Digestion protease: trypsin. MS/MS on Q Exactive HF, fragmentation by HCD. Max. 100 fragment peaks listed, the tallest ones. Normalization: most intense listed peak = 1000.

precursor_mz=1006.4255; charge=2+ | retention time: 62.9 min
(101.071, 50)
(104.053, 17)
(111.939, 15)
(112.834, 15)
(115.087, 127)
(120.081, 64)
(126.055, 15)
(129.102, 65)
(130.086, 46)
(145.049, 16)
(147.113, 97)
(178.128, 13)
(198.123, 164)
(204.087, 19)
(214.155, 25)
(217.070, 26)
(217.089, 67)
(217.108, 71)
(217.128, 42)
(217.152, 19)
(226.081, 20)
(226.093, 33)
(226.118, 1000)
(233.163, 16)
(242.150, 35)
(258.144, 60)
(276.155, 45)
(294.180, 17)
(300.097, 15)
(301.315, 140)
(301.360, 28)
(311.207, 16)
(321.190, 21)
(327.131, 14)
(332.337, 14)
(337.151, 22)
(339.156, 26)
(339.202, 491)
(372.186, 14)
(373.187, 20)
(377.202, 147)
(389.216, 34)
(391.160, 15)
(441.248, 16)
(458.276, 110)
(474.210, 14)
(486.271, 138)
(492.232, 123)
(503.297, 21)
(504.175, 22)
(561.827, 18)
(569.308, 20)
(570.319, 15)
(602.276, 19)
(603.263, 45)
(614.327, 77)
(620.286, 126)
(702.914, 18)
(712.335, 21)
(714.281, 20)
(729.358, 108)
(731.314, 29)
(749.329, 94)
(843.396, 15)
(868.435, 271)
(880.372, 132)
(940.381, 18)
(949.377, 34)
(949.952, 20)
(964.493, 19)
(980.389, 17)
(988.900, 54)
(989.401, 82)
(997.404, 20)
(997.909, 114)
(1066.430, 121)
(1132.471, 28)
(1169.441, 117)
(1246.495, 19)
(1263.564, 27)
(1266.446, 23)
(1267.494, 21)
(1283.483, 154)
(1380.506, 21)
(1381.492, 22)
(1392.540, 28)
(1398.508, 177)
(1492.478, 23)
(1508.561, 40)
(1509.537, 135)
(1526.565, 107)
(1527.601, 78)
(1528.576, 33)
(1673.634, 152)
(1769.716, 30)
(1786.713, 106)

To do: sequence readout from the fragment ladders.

Precursor at m/z 1006.4255 and 2+, hence neutral mass 2010.836 Da.

y ladder, read from the C-terminal end, beginning with water plus a proton (19.018):
y1 147.113: +128.095 = K
y2 276.155: +129.042 = E
y3 377.202: +101.047 = T
y4 492.232: +115.030 = D
y5 620.286: +128.054 = Q
y6 749.329: +129.043 = E
y7 880.372: +131.043 = M
y9 1066.430: +186.058 = a gap (could be A + D, or E + G, in either order)
y10 1169.441: +103.011 = C
y11 1283.483: +114.042 = N
y12 1398.508: +115.025 = D
y13 1526.565: +128.057 = Q
y14 1673.634: +147.069 = F
y15 1786.713: +113.079 = L/I
Last y -> MH+ (whole peptide): 225.13 = a gap (could be K + P, or P + Q, in either order)

Take a proton (1.007) as the start and read the b series from the N-terminus:
b2 226.118: +225.111 = a gap (could be P + Q, in either order)
b3 339.202: +113.084 = L/I
b4 486.271: +147.069 = F
b5 614.327: +128.056 = Q
b6 729.358: +115.031 = D
b7 843.396: +114.038 = N
b? 1132.471: +289.075 = a gap (could be C + W, in either order)
b? 1392.540: +260.069 = a gap (could be E + M, in either order)

Result: <225.111>LFQDNC<186.058>MEQDTEK, incomplete where a mass is shown. L = Leu or Ile.

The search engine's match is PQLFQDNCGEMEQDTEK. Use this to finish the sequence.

The gap of 225.111 is PQ, calculated 225.111.
The gap of 186.058 is GE, calculated 186.064.
Total: 2010.830 Da calculated, 2010.836 Da from the precursor.

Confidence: 99%
Fragment assignments: 101.071 is Q immonium | 104.053 is M immonium | 120.081 is F immonium | 129.102 is y1-H2O | 130.086 is y1-NH3 | 147.113 is y1 | 198.123 is a2 | 214.155 is int(QL-CO) | 226.118 is b2 | 242.150 is int(QL) | 258.144 is y2-H2O | 276.155 is y2 | 311.207 is a3 | 321.190 is b3-H2O | 339.202 is b3 | 377.202 is y3 | 389.216 is int(QLF) | 391.160 is int(FQD) | 458.276 is a4 | 486.271 is b4 | 492.232 is y4 | 504.175 is int(MEQD) | 602.276 is y5-H2O | 603.263 is y5-NH3 | 614.327 is b5 | 620.286 is y5 | 712.335 is b6-NH3 | 729.358 is b6 | 731.314 is y6-H2O | 749.329 is y6 | 843.396 is b7 | 880.372 is y7 | 949.377 is y16-NH3++ | 997.404 is precursor-H2O++ | 997.909 is precursor-NH3++ | 1066.430 is y9 | 1132.471 is b10 | 1169.441 is y10 | 1246.495 is b11-NH3 | 1266.446 is y11-NH3 | 1283.483 is y11 | 1380.506 is y12-H2O | 1381.492 is y12-NH3 | 1392.540 is b12 | 1398.508 is y12 | 1508.561 is y13-H2O | 1509.537 is y13-NH3 | 1526.565 is y13 | 1673.634 is y14 | 1769.716 is y15-NH3 | 1786.713 is y15